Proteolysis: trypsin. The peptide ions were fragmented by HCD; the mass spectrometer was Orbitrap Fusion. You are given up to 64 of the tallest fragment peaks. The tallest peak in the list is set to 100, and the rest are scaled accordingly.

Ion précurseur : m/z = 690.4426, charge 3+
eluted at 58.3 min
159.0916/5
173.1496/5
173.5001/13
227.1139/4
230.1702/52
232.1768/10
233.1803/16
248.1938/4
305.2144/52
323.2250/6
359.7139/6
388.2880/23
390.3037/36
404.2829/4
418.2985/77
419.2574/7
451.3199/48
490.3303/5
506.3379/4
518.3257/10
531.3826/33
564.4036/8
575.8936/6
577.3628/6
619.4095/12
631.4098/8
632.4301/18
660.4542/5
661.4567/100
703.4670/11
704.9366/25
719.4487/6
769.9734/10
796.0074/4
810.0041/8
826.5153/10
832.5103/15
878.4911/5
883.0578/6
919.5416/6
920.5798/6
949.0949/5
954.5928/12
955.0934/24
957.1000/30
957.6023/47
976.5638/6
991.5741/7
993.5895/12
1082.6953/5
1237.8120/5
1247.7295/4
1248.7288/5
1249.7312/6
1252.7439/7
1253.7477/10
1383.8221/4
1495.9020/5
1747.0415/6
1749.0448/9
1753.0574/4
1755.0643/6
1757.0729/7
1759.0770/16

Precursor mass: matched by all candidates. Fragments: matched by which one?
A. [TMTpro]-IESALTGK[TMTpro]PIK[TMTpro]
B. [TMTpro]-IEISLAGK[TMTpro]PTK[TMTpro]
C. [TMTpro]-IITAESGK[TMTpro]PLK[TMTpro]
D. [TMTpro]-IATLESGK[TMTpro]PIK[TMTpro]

Candidate C, [TMTpro]-IITAESGK[TMTpro]PLK[TMTpro]. b and y ions that find a matching peak: 10 for A, 4 for B, 18 for C and 14 for D.

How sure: secure, 99%
Ion assignments: 305.2144 = cleaved tag, 390.3037 = a1+, 418.2985 = b1+, 451.3199 = y1+, 490.3303 = GK[TMTpro] internal, 531.3826 = b2+, 564.4036 = y2+, 575.8936 = y5++, 577.3628 = SGK[TMTpro] internal, 619.4095 = y6++, 632.4301 = b3+, 661.4567 = y3+, 703.4670 = b4+, 704.9366 = b8++, 719.4487 = y8++, 769.9734 = y9++, 810.0041 = b10++, 826.5153 = y10++, 832.5103 = b5+, 919.5416 = b6+, 976.5638 = b7+, 1237.8120 = y6+